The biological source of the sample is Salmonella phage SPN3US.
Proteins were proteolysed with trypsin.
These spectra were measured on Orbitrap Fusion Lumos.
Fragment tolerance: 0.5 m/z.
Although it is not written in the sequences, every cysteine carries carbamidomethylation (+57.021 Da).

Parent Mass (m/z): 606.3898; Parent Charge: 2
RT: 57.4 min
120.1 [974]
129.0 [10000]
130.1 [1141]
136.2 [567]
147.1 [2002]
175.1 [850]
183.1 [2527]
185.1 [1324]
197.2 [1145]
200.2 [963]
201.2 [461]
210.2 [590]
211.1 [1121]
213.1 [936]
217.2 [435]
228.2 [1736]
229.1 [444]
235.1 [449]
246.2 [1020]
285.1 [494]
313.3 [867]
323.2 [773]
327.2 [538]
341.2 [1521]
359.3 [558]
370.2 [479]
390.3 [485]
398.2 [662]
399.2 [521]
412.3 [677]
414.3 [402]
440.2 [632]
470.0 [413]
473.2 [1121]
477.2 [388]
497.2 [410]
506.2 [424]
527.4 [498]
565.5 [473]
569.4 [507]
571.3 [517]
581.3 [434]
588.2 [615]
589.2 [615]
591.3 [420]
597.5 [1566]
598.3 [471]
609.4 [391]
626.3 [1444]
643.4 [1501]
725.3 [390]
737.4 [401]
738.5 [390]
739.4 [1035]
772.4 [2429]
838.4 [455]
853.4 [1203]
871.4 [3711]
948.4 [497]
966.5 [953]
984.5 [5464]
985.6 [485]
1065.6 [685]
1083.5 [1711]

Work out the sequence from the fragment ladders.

The precursor sits at m/z 606.3898 with charge 2+, so the neutral mass is 1210.765 Da.

Starting from water plus a proton (19.018), the y series reads from the C-terminus:
y1 147.1: +128.1 = K/Q
y2 246.2: +99.1 = V
y3 359.3: +113.1 = L/I
y4 473.2: +113.9 = N
y6 643.4: +170.2 = a gap (could be A + V, or G + L/I, in either order)
y7 772.4: +129.0 = E
y8 871.4: +99.0 = V
y9 984.5: +113.1 = L/I
y10 1083.5: +99.0 = V
From the last y ion to the whole peptide (MH+): 128.3 = K/Q

b series, N-terminal residue first, counted from a proton (1.007):
b2 228.2: +227.2 = a gap (could be A + R, or K/Q + V, or L/I + N, in either order)
b3 341.2: +113.0 = L/I
b4 440.2: +99.0 = V
b? 626.3: +186.1 = a gap (could be W, or A + D, or E + G, or S + V, in either order)
b? 739.4: +113.1 = L/I
b? 853.4: +114.0 = N
b? 966.5: +113.1 = L/I
Subtracting water and the last b ion from MH+: 227.3 = a gap (could be A + R, or K/Q + V, or L/I + N, in either order)

From b 626.3, y 643.4 and the neutral mass: 56.9 = G

So the match is KVIVEGINLVK, and its mass works out to 1210.765 Da. These steps cannot tell L from I or K from Q.

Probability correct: 0.99
Peak annotations: 129.0: y(1)-H2O, 147.1: y(1), 200.2: a(2), 210.2: b(2)-H2O, 211.1: b(2)-NH3, 228.2: b(2), 246.2: y(2), 323.2: b(3)-H2O, 341.2: b(3), 359.3: y(3), 412.3: a(4), 440.2: b(4), 473.2: y(4), 597.5: precursor-H2O^2+, 609.4: b(6)-NH3, 626.3: b(6), 643.4: y(6), 739.4: b(7), 772.4: y(7), 853.4: b(8), 871.4: y(8), 966.5: b(9), 984.5: y(9), 985.6: y(9) 13C, 1083.5: y(10)